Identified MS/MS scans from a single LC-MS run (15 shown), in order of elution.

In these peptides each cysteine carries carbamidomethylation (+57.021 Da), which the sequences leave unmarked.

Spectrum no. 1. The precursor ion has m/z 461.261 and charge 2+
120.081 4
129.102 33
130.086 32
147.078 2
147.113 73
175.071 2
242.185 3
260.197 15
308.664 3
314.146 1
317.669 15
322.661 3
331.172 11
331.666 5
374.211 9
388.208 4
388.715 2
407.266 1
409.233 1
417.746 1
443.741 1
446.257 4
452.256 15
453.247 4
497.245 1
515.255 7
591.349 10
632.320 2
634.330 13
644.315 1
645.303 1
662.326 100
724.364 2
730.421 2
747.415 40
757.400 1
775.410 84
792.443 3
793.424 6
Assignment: SSRPSFIK, 0.99
PTMs: none
Precursor neutral mass: 920.507 Da
Stretches of unproven order: P4-S5
What each peak is: {"Imm-F": 120.081, "y1-H2O": 129.102, "y1-NH3": 130.086, "a2": 147.078, "y1": 147.113, "b2": 175.071, "y2-H2O": 242.185, "y2": 260.197, "b3-NH3": 314.146, "b6-H2O 2+": 322.661, "b3": 331.172, "b6 2+": 331.666, "b7 2+": 388.208, "y3": 407.266, "y7-NH3 2+": 409.233, "y7 2+": 417.746, "prec-H2O 2+": 452.256, "b5-H2O": 497.245, "b5": 515.255, "y5": 591.349, "a6": 634.330, "b6-H2O": 644.315, "b6-NH3": 645.303, "b6": 662.326, "y6-NH3": 730.421, "a7": 747.415, "b7-H2O": 757.400, "b7": 775.410}

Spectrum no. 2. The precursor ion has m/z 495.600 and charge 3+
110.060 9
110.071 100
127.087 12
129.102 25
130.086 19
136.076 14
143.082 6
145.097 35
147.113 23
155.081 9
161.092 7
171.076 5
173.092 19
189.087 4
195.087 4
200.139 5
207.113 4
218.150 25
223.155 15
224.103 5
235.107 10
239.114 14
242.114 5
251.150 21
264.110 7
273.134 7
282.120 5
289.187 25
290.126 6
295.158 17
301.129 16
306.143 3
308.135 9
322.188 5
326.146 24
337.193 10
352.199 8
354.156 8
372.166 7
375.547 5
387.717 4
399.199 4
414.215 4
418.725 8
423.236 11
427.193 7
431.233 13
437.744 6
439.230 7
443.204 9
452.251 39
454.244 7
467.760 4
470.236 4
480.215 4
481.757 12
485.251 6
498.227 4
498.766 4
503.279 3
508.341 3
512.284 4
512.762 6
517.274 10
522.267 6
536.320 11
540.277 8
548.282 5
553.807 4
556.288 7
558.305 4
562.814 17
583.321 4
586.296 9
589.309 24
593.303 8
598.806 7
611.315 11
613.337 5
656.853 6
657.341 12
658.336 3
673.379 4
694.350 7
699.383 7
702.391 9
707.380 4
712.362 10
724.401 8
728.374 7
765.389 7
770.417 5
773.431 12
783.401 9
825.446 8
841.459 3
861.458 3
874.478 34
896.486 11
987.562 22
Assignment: ATSTHLTALHYAAK, 0.99
PTMs: none
Precursor neutral mass: 1483.778 Da
Stretches of unproven order: none
What each peak is: {"Imm-H": 110.071, "y1-H2O": 129.102, "y1-NH3": 130.086, "Imm-Y": 136.076, "internal AA": 143.082, "y3 2+": 145.097, "y1": 147.113, "b2-H2O": 155.081, "internal TS-CO": 161.092, "internal TS-H2O": 171.076, "b2": 173.092, "internal TS": 189.087, "y2-H2O": 200.139, "internal YA-CO": 207.113, "y2": 218.150, "internal HL-CO": 223.155, "internal YA": 235.107, "internal TH": 239.114, "b3-H2O": 242.114, "internal HL": 251.150, "internal HY-CO": 273.134, "y3": 289.187, "y5 2+": 295.158, "internal HY": 301.129, "internal YAA": 306.143, "internal STH-H2O": 308.135, "internal ALH": 322.188, "internal STH": 326.146, "internal THL": 352.199, "internal HYA": 372.166, "internal LHY": 414.215, "internal HLTA": 423.236, "internal TSTH": 427.193, "y8 2+": 437.744, "internal STHL": 439.230, "internal HYAA": 443.204, "y4": 452.251, "a5": 470.236, "b5-H2O": 480.215, "internal ALHY": 485.251, "b5": 498.227, "b10 2+": 517.274, "y10-H2O 2+": 553.807, "y10 2+": 562.814, "a6": 583.321, "y5": 589.309, "b6-H2O": 593.303, "b11 2+": 598.806, "b6": 611.315, "y11 2+": 613.337, "y12 2+": 656.853, "b7-H2O": 694.350, "y6": 702.391, "y13 2+": 707.380, "b7": 712.362, "b8-H2O": 765.389, "y7": 773.431, "b8": 783.401, "y8": 874.478, "b9": 896.486, "y9": 987.562}

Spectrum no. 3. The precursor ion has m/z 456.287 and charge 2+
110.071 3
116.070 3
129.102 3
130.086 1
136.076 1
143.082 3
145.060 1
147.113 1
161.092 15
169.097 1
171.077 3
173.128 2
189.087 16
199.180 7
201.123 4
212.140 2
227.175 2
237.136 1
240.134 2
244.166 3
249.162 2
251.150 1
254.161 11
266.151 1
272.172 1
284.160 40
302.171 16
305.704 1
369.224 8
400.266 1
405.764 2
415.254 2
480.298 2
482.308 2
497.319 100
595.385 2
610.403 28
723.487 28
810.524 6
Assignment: TSLIPRPK, 0.99
PTMs: none
Precursor neutral mass: 910.559 Da
Stretches of unproven order: none
What each peak is: {"y1-H2O": 129.102, "y1-NH3": 130.086, "y1": 147.113, "a2": 161.092, "b2-H2O": 171.077, "internal SL-CO": 173.128, "b2": 189.087, "internal LI-CO": 199.180, "internal SL": 201.123, "internal LI": 227.175, "y2": 244.166, "y4 2+": 249.162, "internal PR": 254.161, "b3-H2O": 284.160, "b3": 302.171, "y5 2+": 305.704, "y3": 400.266, "y7 2+": 405.764, "b4": 415.254, "y4-NH3": 480.298, "y4": 497.319, "y5": 610.403, "y6": 723.487, "y7": 810.524}

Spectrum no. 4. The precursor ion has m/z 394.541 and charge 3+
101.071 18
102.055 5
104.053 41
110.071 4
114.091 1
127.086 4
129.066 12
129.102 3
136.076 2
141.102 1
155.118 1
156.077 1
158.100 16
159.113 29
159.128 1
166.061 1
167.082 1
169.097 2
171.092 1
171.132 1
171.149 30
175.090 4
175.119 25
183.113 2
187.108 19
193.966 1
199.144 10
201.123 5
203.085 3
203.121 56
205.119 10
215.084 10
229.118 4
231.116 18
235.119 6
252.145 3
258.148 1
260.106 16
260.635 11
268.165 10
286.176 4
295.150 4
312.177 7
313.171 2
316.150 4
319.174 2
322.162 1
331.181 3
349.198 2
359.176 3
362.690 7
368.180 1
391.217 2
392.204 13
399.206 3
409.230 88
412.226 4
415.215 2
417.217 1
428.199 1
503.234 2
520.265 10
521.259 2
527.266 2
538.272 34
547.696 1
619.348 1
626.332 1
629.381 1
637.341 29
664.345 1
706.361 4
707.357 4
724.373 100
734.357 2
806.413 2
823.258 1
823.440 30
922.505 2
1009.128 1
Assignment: GAMVVSVEPHR, 0.99
PTMs: none
Precursor neutral mass: 1180.601 Da
Stretches of unproven order: G1-A2
What each peak is: {"a2": 101.071, "Imm-E": 102.055, "Imm-M": 104.053, "Imm-H": 110.071, "b2": 129.066, "internal VS-CO": 159.113, "internal VS-H2O": 169.097, "internal VV-CO": 171.149, "internal AM-CO": 175.090, "y1": 175.119, "internal VS": 187.108, "internal VV": 199.144, "internal VE-CO": 201.123, "internal AM": 203.085, "internal MV-CO": 203.121, "y3 2+": 205.119, "internal VE": 229.118, "internal MV": 231.116, "internal PH": 235.119, "b3": 260.106, "y4-H2O 2+": 260.635, "internal VVS-H2O": 268.165, "internal VVS": 286.176, "y2-NH3": 295.150, "y2": 312.177, "internal SVE": 316.150, "y5 2+": 319.174, "a4": 331.181, "b4": 359.176, "y6 2+": 362.690, "y3-H2O": 391.217, "y3-NH3": 392.204, "y3": 409.230, "y7 2+": 412.226, "internal VSVE": 415.215, "internal MVVS": 417.217, "y4-H2O": 520.265, "b6-H2O": 527.266, "y4": 538.272, "b7-H2O": 626.332, "y5": 637.341, "y6-H2O": 706.361, "y6": 724.373, "y7-NH3": 806.413, "y7": 823.440, "y8": 922.505}

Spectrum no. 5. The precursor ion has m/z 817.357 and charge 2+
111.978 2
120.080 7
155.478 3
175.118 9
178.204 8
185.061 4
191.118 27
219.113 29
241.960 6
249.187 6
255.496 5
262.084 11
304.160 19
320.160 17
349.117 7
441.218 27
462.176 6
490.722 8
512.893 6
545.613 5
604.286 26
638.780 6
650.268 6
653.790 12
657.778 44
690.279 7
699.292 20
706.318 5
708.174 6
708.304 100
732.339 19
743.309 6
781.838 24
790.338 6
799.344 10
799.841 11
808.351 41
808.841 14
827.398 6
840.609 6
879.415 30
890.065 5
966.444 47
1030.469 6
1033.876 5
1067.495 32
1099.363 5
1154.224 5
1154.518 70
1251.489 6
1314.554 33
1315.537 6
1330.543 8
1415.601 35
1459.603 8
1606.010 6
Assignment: AFTCSTSFQYHER, 0.99
PTMs: only the fixed ones
Precursor neutral mass: 1632.699 Da
Stretches of unproven order: none
What each peak is: {"Imm-F": 120.080, "y1": 175.118, "a2": 191.118, "b2": 219.113, "internal TC": 262.084, "y2": 304.160, "b3": 320.160, "internal TCS": 349.117, "y3": 441.218, "b4-H2O": 462.176, "y4": 604.286, "b6-H2O": 650.268, "y10 2+": 657.778, "y11-H2O 2+": 699.292, "y11 2+": 708.304, "y5": 732.339, "y12 2+": 781.838, "prec-H2O 2+": 808.351, "prec-NH3 2+": 808.841, "y6": 879.415, "y7": 966.444, "y8": 1067.495, "y9": 1154.518, "y10": 1314.554, "b11": 1330.543, "y11": 1415.601, "b12": 1459.603}

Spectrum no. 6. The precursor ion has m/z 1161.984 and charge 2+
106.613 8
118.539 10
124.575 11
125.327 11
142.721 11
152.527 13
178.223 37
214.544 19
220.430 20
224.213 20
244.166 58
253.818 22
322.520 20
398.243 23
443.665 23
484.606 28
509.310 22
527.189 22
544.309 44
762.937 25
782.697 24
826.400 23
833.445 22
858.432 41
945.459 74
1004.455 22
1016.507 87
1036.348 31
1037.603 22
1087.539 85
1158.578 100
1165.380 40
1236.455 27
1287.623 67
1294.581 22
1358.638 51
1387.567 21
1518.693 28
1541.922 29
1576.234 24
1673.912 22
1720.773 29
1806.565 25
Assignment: EDASAEDSCAEAAASGAADGATAPK, 0.90
PTMs: only the fixed ones
Precursor neutral mass: 2321.953 Da
Stretches of unproven order: E1-E6, D7-S8, G16-D19, G20-A23, P24-K25
What each peak is: {"y2": 244.166, "y4-H2O": 398.243, "y6": 544.309, "y10": 858.432, "y11": 945.459, "y12": 1016.507, "b10": 1036.348, "y13": 1087.539, "y14": 1158.578, "b11": 1165.380, "b12": 1236.455, "y15": 1287.623, "y16": 1358.638, "y17": 1518.693, "y19": 1720.773}

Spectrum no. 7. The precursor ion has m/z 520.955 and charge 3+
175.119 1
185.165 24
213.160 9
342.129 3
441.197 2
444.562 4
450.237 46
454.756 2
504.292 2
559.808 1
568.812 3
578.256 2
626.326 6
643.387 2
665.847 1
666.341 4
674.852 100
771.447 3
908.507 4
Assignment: VIPDEVHQNQILR, 0.99
PTMs: none
Precursor neutral mass: 1559.843 Da
Stretches of unproven order: V1-I2, N9-L12
What each peak is: {"y1": 175.119, "a2": 185.165, "b2": 213.160, "internal PDE": 342.129, "internal PDEV": 441.197, "y11 3+": 450.237, "y7 2+": 454.756, "y8 2+": 504.292, "y9-H2O 2+": 559.808, "y9 2+": 568.812, "internal PDEVH": 578.256, "y10 2+": 626.326, "y5": 643.387, "y11-H2O 2+": 665.847, "y11-NH3 2+": 666.341, "y11 2+": 674.852, "y6": 771.447, "y7": 908.507}

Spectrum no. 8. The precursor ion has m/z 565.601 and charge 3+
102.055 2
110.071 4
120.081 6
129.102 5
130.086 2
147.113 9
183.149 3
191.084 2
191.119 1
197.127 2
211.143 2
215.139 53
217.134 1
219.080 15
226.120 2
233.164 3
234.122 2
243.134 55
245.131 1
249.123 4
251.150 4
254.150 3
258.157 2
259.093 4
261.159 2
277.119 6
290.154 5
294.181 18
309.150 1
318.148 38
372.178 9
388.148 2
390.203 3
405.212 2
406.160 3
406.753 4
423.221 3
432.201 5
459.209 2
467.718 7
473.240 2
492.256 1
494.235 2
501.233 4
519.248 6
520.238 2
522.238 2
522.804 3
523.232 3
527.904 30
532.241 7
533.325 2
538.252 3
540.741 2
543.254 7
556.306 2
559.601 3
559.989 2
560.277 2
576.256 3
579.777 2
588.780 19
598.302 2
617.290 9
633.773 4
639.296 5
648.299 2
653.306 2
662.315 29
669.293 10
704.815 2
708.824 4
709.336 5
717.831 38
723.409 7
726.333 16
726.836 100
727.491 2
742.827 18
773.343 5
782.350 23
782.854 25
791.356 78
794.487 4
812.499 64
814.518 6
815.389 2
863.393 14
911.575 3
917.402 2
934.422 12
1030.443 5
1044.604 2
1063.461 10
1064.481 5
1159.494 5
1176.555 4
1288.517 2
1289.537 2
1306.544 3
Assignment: IEEFLEAHSTDEFK, 0.99
PTMs: none
Precursor neutral mass: 1693.781 Da
Stretches of unproven order: none
What each peak is: {"Imm-E": 102.055, "Imm-H": 110.071, "Imm-F": 120.081, "y1-H2O": 129.102, "y1-NH3": 130.086, "y1": 147.113, "a2": 215.139, "internal FL-CO": 233.164, "b2": 243.134, "internal EF-CO": 249.123, "internal EE": 259.093, "internal FL": 261.159, "internal EF": 277.119, "y2": 294.181, "b3": 372.178, "internal EEF-H2O": 388.148, "internal EFL": 390.203, "y3-H2O": 405.212, "internal EEF": 406.160, "y3": 423.221, "y7 2+": 432.201, "y8-NH3 2+": 459.209, "y8 2+": 467.718, "b4-H2O": 501.233, "b4": 519.248, "y4-H2O": 520.238, "y9-H2O 2+": 523.232, "y13 3+": 527.904, "y9 2+": 532.241, "y4": 538.252, "prec-H2O 3+": 559.601, "y10-H2O 2+": 579.777, "y10 2+": 588.780, "y5": 639.296, "y11-H2O 2+": 653.306, "y11 2+": 662.315, "y12-H2O 2+": 717.831, "y6": 726.333, "y12 2+": 726.836, "y13-H2O 2+": 782.350, "y13-NH3 2+": 782.854, "y13 2+": 791.356, "y7": 863.393, "y8-NH3": 917.402, "y8": 934.422, "y9": 1063.461, "y10": 1176.555}

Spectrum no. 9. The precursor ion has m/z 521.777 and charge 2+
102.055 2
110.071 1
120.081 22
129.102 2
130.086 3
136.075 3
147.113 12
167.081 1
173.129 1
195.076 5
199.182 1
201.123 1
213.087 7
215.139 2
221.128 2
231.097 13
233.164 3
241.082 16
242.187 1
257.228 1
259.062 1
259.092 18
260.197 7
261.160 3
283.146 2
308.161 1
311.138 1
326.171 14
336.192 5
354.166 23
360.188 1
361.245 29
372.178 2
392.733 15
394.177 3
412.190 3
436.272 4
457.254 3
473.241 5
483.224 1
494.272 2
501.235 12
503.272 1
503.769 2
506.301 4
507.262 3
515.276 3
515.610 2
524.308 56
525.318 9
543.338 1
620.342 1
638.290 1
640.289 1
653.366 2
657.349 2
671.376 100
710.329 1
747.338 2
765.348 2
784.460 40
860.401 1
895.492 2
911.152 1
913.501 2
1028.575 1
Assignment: EEIFYTIK, 0.99
PTMs: none
Precursor neutral mass: 1041.539 Da
Stretches of unproven order: none
What each peak is: {"a1": 102.055, "Imm-F": 120.081, "y1-H2O": 129.102, "y1-NH3": 130.086, "Imm-Y": 136.075, "y1": 147.113, "internal TI": 215.139, "a2": 231.097, "internal IF-CO": 233.164, "b2-H2O": 241.082, "y2-H2O": 242.187, "b2": 259.092, "y2": 260.197, "internal IF": 261.160, "internal FY-CO": 283.146, "internal FY": 311.138, "y5 2+": 336.192, "b3-H2O": 354.166, "y3": 361.245, "b3": 372.178, "y6 2+": 392.733, "y7 2+": 457.254, "b4-H2O": 501.235, "y4-H2O": 506.301, "y4": 524.308, "y5-H2O": 653.366, "y5": 671.376, "b6-H2O": 765.348, "y6": 784.460, "y7-H2O": 895.492, "y7": 913.501}

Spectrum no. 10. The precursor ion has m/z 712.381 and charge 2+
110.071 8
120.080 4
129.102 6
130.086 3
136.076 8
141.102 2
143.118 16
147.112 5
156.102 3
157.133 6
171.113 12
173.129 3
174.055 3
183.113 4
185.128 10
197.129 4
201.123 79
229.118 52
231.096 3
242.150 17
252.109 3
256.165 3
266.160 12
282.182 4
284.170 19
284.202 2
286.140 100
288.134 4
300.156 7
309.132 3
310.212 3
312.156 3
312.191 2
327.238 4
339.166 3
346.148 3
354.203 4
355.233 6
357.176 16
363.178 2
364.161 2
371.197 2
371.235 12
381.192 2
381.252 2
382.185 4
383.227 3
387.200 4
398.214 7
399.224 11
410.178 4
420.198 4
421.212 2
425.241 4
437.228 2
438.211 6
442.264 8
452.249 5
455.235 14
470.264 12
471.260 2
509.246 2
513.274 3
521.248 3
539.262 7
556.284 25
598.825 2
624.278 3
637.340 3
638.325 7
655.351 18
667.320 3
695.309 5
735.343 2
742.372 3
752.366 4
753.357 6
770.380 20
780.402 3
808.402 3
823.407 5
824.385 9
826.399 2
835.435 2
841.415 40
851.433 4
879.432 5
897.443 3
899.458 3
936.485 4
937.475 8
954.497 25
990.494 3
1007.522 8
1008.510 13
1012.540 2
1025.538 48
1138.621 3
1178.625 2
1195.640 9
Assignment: DIGIALADVTGNHK, 0.99
PTMs: none
Precursor neutral mass: 1422.747 Da
Stretches of unproven order: D1-I2
What each peak is: {"Imm-H": 110.071, "y1-H2O": 129.102, "y1-NH3": 130.086, "internal IG-CO": 143.118, "y1": 147.112, "internal IA-CO": 157.133, "internal IG": 171.113, "internal IA": 185.128, "a2": 201.123, "b2": 229.118, "internal GIA": 242.150, "internal NH": 252.109, "internal ALA": 256.165, "y2-H2O": 266.160, "y2": 284.170, "b3": 286.140, "internal LAD": 300.156, "internal GNH": 309.132, "internal IGIA": 355.233, "y3-NH3": 381.192, "y3": 398.214, "b4": 399.224, "internal TGNH": 410.178, "y8 2+": 421.212, "y4-H2O": 437.228, "y4-NH3": 438.211, "a5": 442.264, "b5-H2O": 452.249, "y4": 455.235, "b5": 470.264, "y10 2+": 513.274, "y5-NH3": 539.262, "y5": 556.284, "y6-H2O": 637.340, "y6-NH3": 638.325, "y6": 655.351, "y7-H2O": 752.366, "y7-NH3": 753.357, "y7": 770.380, "y8-H2O": 823.407, "y8-NH3": 824.385, "y8": 841.415, "y9-H2O": 936.485, "y9-NH3": 937.475, "y9": 954.497, "y10-H2O": 1007.522, "y10-NH3": 1008.510, "y10": 1025.538, "y11": 1138.621, "y12-NH3": 1178.625, "y12": 1195.640}

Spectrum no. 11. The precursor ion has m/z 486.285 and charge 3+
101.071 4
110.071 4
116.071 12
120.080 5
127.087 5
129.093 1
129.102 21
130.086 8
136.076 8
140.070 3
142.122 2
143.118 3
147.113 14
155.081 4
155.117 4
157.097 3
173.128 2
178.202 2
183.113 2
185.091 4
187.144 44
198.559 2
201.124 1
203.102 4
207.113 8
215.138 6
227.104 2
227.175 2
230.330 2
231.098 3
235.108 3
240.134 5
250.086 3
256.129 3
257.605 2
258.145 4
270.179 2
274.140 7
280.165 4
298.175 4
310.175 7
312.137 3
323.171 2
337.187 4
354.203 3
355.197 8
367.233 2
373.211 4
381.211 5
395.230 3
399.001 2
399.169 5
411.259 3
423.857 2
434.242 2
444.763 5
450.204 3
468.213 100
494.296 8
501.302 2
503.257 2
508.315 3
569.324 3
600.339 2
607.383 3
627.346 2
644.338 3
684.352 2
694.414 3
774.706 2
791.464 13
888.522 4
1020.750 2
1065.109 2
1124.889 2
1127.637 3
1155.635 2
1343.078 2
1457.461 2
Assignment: TLPSIGPPSILAYK, 0.99
PTMs: none
Precursor neutral mass: 1455.833 Da
Stretches of unproven order: T1-L2, P3-G6
What each peak is: {"y1-H2O": 129.102, "y1-NH3": 130.086, "Imm-Y": 136.076, "y1": 147.113, "a2": 187.144, "b2": 215.138, "internal SIG-H2O": 240.134, "internal SIG": 258.145, "internal LPS-H2O": 280.165, "internal LPS": 298.175, "y2": 310.175, "internal PSIG": 355.197, "y3": 381.211, "internal PPSI": 395.230, "internal LPSI": 411.259, "y8 2+": 444.763, "y4": 494.296, "internal PPSIL": 508.315, "b6": 569.324, "y5": 607.383, "y6": 694.414, "y7": 791.464, "y8": 888.522, "y11-H2O": 1127.637}

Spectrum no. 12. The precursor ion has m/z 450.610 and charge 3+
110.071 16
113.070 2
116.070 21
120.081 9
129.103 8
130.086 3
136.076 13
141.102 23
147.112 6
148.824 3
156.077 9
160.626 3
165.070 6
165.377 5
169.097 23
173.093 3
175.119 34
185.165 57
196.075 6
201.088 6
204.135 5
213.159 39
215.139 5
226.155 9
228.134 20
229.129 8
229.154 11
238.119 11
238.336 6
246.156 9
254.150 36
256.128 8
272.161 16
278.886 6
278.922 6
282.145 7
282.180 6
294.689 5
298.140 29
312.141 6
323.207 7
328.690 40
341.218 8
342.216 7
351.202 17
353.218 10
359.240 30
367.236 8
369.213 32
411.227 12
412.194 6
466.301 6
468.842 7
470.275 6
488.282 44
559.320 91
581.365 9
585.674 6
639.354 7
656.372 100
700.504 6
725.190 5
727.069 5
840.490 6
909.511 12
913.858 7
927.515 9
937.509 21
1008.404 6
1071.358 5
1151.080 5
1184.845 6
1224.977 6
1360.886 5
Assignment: LVLPSALPAELAR, 0.99
PTMs: none
Precursor neutral mass: 1348.808 Da
Stretches of unproven order: L1-V2, L3-S5
What each peak is: {"internal PA-CO": 141.102, "internal PA": 169.097, "internal AE-CO": 173.093, "y1": 175.119, "a2": 185.165, "internal AE": 201.088, "b2": 213.159, "y2-NH3": 229.129, "internal PSA-H2O": 238.119, "y2": 246.156, "internal SAL-H2O": 254.150, "internal PSA": 256.128, "internal SAL": 272.161, "internal ALP": 282.180, "internal PAE": 298.140, "y6 2+": 328.690, "y3-NH3": 342.216, "internal ALPA": 353.218, "y3": 359.240, "internal LPSA": 369.213, "y4-H2O": 470.275, "y4": 488.282, "y5": 559.320, "b6": 581.365, "y6": 656.372, "y8": 840.490, "y9-H2O": 909.511}

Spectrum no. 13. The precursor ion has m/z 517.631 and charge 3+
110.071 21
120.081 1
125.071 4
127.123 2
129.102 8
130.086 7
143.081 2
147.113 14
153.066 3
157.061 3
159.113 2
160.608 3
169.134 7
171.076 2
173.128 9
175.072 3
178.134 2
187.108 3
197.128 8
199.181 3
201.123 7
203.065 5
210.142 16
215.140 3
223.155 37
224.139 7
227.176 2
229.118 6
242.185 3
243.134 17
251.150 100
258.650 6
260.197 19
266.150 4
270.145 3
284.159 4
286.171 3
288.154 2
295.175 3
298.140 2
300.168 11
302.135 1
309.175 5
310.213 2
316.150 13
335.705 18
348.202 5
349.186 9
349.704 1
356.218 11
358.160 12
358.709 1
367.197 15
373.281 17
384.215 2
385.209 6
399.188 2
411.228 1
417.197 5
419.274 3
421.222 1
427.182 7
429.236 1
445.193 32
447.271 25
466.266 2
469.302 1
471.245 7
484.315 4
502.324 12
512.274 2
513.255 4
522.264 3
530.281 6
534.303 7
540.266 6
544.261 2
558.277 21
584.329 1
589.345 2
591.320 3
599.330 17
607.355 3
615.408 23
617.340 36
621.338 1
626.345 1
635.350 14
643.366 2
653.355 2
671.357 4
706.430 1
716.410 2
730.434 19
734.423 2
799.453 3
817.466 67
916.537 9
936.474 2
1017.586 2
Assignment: HLPVSTVSDLELLK, 0.99
PTMs: none
Precursor neutral mass: 1549.871 Da
Stretches of unproven order: H1-L2
What each peak is: {"Imm-H": 110.071, "y1-H2O": 129.102, "y1-NH3": 130.086, "y1": 147.113, "internal VS-CO": 159.113, "internal PV-CO": 169.134, "internal TV-CO": 173.128, "internal SD-CO": 175.072, "internal VS": 187.108, "internal PV": 197.128, "internal LL-CO": 199.181, "internal TV": 201.123, "internal SD": 203.065, "internal LE-CO": 215.140, "a2": 223.155, "b4 2+": 224.139, "internal LL": 227.176, "internal DL": 229.118, "y2-H2O": 242.185, "internal LE": 243.134, "b2": 251.150, "b5-H2O 2+": 258.650, "y2": 260.197, "internal PVS-H2O": 266.150, "internal VST-H2O": 270.145, "internal PVS": 284.159, "internal VST": 288.154, "internal SDL-H2O": 298.140, "internal VSD": 302.135, "b6-H2O 2+": 309.175, "internal LPV": 310.213, "internal SDL": 316.150, "b3": 348.202, "internal LEL": 356.218, "internal DLE": 358.160, "b7-H2O 2+": 358.709, "y3": 373.281, "internal PVST": 385.209, "b8 2+": 411.228, "a4": 419.274, "internal SDLE": 445.193, "b4": 447.271, "internal LELL": 469.302, "internal DLEL": 471.245, "y4-H2O": 484.315, "y4": 502.324, "b5": 534.303, "a6": 607.355, "y5": 615.408, "b6-H2O": 617.340, "b6": 635.350, "b7-H2O": 716.410, "y6": 730.434, "b7": 734.423, "y7-H2O": 799.453, "y7": 817.466, "y8": 916.537, "b9": 936.474, "y9": 1017.586}

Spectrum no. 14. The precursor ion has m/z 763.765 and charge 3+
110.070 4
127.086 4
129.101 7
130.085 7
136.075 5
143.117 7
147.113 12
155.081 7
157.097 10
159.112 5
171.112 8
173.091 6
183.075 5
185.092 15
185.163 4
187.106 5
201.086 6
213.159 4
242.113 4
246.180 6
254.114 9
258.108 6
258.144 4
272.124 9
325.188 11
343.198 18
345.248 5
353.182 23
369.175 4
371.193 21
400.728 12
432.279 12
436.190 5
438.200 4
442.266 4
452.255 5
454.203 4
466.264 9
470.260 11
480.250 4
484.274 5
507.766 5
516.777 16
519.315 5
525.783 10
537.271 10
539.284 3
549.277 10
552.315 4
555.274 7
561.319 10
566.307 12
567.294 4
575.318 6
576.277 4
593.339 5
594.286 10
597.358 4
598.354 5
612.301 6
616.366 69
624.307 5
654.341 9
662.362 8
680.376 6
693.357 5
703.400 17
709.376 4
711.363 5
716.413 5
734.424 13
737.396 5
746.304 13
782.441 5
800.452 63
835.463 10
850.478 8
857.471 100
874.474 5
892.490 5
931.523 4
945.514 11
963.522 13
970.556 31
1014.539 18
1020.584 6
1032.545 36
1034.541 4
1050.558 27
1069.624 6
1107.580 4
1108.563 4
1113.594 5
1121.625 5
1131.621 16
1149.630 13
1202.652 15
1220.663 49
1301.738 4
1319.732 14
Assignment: EAGLLLHTGASVAVLGPSPSSVVK, 0.99
PTMs: none
Precursor neutral mass: 2288.273 Da
Stretches of unproven order: E1-A2
What each peak is: {"Imm-H": 110.070, "internal GP-CO": 127.086, "y1-H2O": 129.101, "y1-NH3": 130.085, "internal GL-CO": 143.117, "y1": 147.113, "internal GP": 155.081, "internal PS-CO": 157.097, "internal SV-CO": 159.112, "internal GL": 171.112, "a2": 173.091, "b2-H2O": 183.075, "internal PS": 185.092, "internal VL-CO": 185.163, "internal SV": 187.106, "b2": 201.086, "internal VL": 213.159, "internal GPS": 242.113, "y2": 246.180, "internal SPS-H2O": 254.114, "b3": 258.108, "internal ASV": 258.144, "internal SPS": 272.124, "y7-H2O 2+": 343.198, "y3": 345.248, "b4-H2O": 353.182, "internal PSPS": 369.175, "b4": 371.193, "y8 2+": 400.728, "y4": 432.279, "b5-H2O": 466.264, "internal PSSVV": 470.260, "b5": 484.274, "b11-H2O 2+": 516.777, "y5": 519.315, "b11 2+": 525.783, "internal PSPSSV": 555.274, "b12-H2O 2+": 566.307, "b12 2+": 575.318, "b6": 597.358, "y6-H2O": 598.354, "y6": 616.366, "y7": 703.400, "b7-H2O": 716.413, "b7": 734.424, "y8-H2O": 782.441, "y8": 800.452, "b8": 835.463, "y9": 857.471, "b9-H2O": 874.474, "b9": 892.490, "b10-H2O": 945.514, "b10": 963.522, "y10": 970.556, "b11-H2O": 1032.545, "b11": 1050.558, "y11": 1069.624, "a12": 1121.625, "b12-H2O": 1131.621, "b12": 1149.630, "b13-H2O": 1202.652, "b13": 1220.663, "b14-H2O": 1301.738, "b14": 1319.732}

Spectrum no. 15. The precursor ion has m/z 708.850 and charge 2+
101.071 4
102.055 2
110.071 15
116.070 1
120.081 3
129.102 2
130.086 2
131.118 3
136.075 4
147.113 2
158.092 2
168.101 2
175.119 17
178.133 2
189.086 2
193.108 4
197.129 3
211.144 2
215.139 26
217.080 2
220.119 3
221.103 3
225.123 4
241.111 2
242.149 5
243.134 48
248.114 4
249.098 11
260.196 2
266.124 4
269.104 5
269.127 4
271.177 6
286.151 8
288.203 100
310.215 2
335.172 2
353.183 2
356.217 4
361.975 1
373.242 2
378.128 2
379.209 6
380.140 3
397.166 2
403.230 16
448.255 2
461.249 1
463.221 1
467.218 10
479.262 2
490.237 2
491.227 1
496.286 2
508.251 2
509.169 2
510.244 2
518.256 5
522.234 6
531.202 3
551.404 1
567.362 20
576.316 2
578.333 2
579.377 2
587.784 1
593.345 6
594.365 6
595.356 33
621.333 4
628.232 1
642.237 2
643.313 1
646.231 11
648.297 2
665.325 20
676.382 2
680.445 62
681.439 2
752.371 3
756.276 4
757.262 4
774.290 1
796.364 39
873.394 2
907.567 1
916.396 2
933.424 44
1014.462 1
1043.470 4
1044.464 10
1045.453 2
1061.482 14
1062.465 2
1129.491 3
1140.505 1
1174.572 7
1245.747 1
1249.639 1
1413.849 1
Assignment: LEIQHMFDDLR, 0.99
PTMs: none
Precursor neutral mass: 1415.685 Da
Stretches of unproven order: L1-E2
What each peak is: {"Imm-Q": 101.071, "Imm-E": 102.055, "Imm-H": 110.071, "Imm-F": 120.081, "y1-NH3": 158.092, "y1": 175.119, "a2": 215.139, "b2-H2O": 225.123, "internal HM-CO": 241.111, "internal IQ": 242.149, "b2": 243.134, "internal QH": 266.124, "internal HM": 269.104, "y2-NH3": 271.177, "y2": 288.203, "b3": 356.217, "internal FDD": 378.128, "internal IQH": 379.209, "internal QHM": 397.166, "y3": 403.230, "y7 2+": 467.218, "internal EIQH": 508.251, "internal MFDD": 509.169, "y4": 518.256, "y8-H2O 2+": 522.234, "internal HMFD": 531.202, "y9 2+": 587.784, "b5": 621.333, "y5-NH3": 648.297, "y5": 665.325, "b6": 752.371, "y6": 796.364, "y7-NH3": 916.396, "y7": 933.424, "b8": 1014.462, "y8-H2O": 1043.470, "y8-NH3": 1044.464, "y8": 1061.482, "b9": 1129.491, "y9": 1174.572}

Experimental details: Conditions of this sample: run type: standard. Precursor fragmentation: HCD. Origin: chemical peptide synthesis.